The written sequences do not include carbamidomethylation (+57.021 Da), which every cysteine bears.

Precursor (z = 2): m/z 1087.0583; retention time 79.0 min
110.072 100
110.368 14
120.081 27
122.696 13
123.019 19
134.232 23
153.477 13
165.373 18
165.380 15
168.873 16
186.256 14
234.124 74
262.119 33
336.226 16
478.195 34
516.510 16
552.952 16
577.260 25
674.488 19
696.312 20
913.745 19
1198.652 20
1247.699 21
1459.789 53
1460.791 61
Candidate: NFTDVHPDYGARIQALLDK (90%)
Mods: none
Calculated monoisotopic mass: 2172.0964 Da
Error: +2.6 ppm
Share of listed intensity explained: 64%
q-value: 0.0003
From protein: Catalase (Cat, P24270)
Location: 481-499
Labelled peaks: 110.07 (immonium H) | 120.08 (immonium F) | 234.12 (a(2)) | 262.12 (b(2)) | 478.20 (b(4)) | 577.26 (b(5)) | 696.31 (b(6)-H2O) | 1247.70 (y(11)) | 1459.79 (y(13)) | 1460.79 (y(13) 13C)

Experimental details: Origin (species): Mus musculus. Conditions of this sample: fraction: SAX fraction pH 3. Digestion enzyme: trypsin. The method of fragmentation was HCD.